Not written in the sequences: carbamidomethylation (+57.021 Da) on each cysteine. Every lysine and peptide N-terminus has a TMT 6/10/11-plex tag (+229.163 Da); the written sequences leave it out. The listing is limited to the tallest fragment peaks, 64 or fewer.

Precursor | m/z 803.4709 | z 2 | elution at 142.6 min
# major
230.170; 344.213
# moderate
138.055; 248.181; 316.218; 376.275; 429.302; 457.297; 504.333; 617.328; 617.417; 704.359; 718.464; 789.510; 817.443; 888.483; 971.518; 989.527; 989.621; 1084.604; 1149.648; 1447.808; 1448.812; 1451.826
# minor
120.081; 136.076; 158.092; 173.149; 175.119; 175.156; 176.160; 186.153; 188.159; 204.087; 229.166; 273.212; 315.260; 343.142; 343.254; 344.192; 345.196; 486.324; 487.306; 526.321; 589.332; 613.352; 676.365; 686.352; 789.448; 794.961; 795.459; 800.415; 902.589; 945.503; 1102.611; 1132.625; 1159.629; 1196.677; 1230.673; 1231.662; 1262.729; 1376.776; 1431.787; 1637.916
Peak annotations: y1 (376.275), y2 (504.333), y3 (617.417), y4 (718.464), y5 (789.510), y6 (902.589), y7 (989.621), y8 (1149.648), y9 (1262.729), b1 (344.213), b2 (457.297), b3 (617.328), b4 (704.359), b5 (817.443), b6 (888.483), b7 (989.527), b8 (1102.611), b9 (1230.673), y2-H2O (486.324), y2-NH3 (487.306), y8-NH3 (1132.625), b4-H2O (686.352), b5-NH3 (800.415), b7-H2O (971.518), b8-H2O (1084.604), a1 (316.218), a2 (429.302), a3 (589.332), a4 (676.365), a5 (789.448), prec-NH3++ (794.961), cleaved tag (230.170)
First choice: NICSLATIQK (very high)
Molecular formula: C64[13C]8H126N16[15N]2O20S
Error: -3.3 ppm
Matched intensity: 74%
Bond coverage: 9 of 9
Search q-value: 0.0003
Source protein: WD repeat domain phosphoinositide-interacting protein 2 (WIPI2, Q9Y4P8)
Position in protein: 332-341
Species: Homo sapiens
Residues the ladder does not order: none

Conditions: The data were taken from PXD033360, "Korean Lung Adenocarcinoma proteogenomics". Source species: Homo sapiens. Recorded for this sample: material: lung tissue; clinical group: never-smoker lung adenocarcinoma without EGFR or ALK alteration; extract: tryptic peptides, high-pH reversed-phase fraction, global proteome; fraction: 20. The enzyme used for digestion was trypsin. MS/MS on Q Exactive, fragmentation by HCD.